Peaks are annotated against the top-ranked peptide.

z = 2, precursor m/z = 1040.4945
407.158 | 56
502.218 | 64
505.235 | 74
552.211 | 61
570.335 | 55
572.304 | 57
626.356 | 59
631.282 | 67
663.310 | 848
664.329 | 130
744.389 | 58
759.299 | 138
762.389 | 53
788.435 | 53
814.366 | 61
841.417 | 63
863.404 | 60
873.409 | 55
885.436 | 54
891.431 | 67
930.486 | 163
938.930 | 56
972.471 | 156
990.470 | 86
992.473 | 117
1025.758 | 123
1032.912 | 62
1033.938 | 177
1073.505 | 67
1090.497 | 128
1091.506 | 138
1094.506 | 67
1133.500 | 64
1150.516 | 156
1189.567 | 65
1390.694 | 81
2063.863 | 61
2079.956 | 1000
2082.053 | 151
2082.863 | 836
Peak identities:
ion	m/z
y5	663.310
y6	762.389
y8	930.486
y9	1090.497
y10	1189.567
b4	505.235
b9	990.470
b10	1150.516
b8-H2O	873.409
b9-H2O	972.471
y9+i	1091.506
Candidate peptides:
1. LFEDGESLVC(cam)PAVPFDER, high
Modifications: carbamidomethylation on C10
Theoretical neutral mass: 2078.9619 Da
Mass error: +6.0 ppm
Backbone bonds with an ion: 6 of 17
Source protein: MmcQ/YjbR family DNA-binding protein (CCNA_03539, A0A0H3CBU8)
Taxon: Caulobacter vibrioides
Precursor neutral mass: 2078.974 Da
Order not shown by the fragments: L1-D4, G5-L8, P11-A12, P14-R18

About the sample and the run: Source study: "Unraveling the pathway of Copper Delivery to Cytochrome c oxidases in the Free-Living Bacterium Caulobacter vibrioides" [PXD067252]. The analysed material came from Caulobacter vibrioides NA1000. Recorded for this sample: strain: NA1000; material: whole cells. The protease here was trypsin. Instrument used: timsTOF Pro.